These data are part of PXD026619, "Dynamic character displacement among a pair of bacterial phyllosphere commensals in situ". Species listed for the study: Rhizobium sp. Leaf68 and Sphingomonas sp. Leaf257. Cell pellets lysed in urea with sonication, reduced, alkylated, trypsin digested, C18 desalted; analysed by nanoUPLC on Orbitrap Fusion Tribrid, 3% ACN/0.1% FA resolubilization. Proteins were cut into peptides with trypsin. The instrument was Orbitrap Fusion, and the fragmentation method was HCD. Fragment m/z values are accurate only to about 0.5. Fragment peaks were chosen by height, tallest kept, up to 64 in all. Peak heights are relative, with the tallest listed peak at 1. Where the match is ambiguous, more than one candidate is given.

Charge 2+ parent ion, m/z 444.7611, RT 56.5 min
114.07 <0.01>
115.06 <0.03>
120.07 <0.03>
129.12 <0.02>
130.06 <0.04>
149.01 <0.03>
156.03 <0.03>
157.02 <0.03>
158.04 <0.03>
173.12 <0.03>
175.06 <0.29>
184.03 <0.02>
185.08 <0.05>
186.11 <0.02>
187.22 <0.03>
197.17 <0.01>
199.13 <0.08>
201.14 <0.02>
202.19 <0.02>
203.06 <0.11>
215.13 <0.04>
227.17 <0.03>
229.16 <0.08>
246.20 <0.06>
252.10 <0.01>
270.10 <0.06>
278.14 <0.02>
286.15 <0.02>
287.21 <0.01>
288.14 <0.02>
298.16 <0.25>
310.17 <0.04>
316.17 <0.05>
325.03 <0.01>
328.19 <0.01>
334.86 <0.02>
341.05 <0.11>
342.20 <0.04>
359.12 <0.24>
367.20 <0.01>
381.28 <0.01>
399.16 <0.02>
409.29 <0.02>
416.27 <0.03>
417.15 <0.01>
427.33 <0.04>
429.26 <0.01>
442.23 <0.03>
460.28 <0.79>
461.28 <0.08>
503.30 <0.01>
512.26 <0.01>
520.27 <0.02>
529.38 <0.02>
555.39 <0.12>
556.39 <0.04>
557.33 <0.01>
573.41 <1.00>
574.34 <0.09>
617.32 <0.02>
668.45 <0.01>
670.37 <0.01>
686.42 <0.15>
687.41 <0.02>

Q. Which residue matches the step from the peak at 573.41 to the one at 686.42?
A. That is a gap of 113.01, so it matches leucine or isoleucine (L/I) (residue mass 113.08).

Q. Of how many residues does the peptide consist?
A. Residue count: 8.

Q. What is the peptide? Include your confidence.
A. DSILTIAR
Confidence: 0.95

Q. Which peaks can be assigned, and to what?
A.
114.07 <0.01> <?>
115.06 <0.03> <?>
120.07 <0.03> <?>
129.12 <0.02> <?>
130.06 <0.04> <?>
149.01 <0.03> <?>
156.03 <0.03> <?>
157.02 <0.03> <?>
158.04 <0.03> <y1-NH3>
173.12 <0.03> <?>
175.06 <0.29> <a2 or y1>
184.03 <0.02> <?>
185.08 <0.05> <b2-H2O>
186.11 <0.02> <?>
187.22 <0.03> <?>
197.17 <0.01> <?>
199.13 <0.08> <?>
201.14 <0.02> <?>
202.19 <0.02> <?>
203.06 <0.11> <b2>
215.13 <0.04> <?>
227.17 <0.03> <?>
229.16 <0.08> <y2-NH3>
246.20 <0.06> <y2>
252.10 <0.01> <?>
270.10 <0.06> <?>
278.14 <0.02> <?>
286.15 <0.02> <?>
287.21 <0.01> <?>
288.14 <0.02> <?>
298.16 <0.25> <b3-H2O>
310.17 <0.04> <?>
316.17 <0.05> <b3>
325.03 <0.01> <?>
328.19 <0.01> <?>
334.86 <0.02> <?>
341.05 <0.11> <?>
342.20 <0.04> <?>
359.12 <0.24> <y3>
367.20 <0.01> <?>
381.28 <0.01> <?>
399.16 <0.02> <?>
409.29 <0.02> <?>
416.27 <0.03> <?>
417.15 <0.01> <?>
427.33 <0.04> <?>
429.26 <0.01> <?>
442.23 <0.03> <y4-H2O>
460.28 <0.79> <y4>
461.28 <0.08> <y4+i>
503.30 <0.01> <?>
512.26 <0.01> <?>
520.27 <0.02> <?>
529.38 <0.02> <?>
555.39 <0.12> <y5-H2O>
556.39 <0.04> <?>
557.33 <0.01> <?>
573.41 <1.00> <y5>
574.34 <0.09> <y5+i>
617.32 <0.02> <?>
668.45 <0.01> <?>
670.37 <0.01> <?>
686.42 <0.15> <y6>
687.41 <0.02> <y6+i>

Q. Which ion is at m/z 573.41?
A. m/z 573.41 corresponds to y5, i.e. the last 5 residues (LTIAR), charge 1+.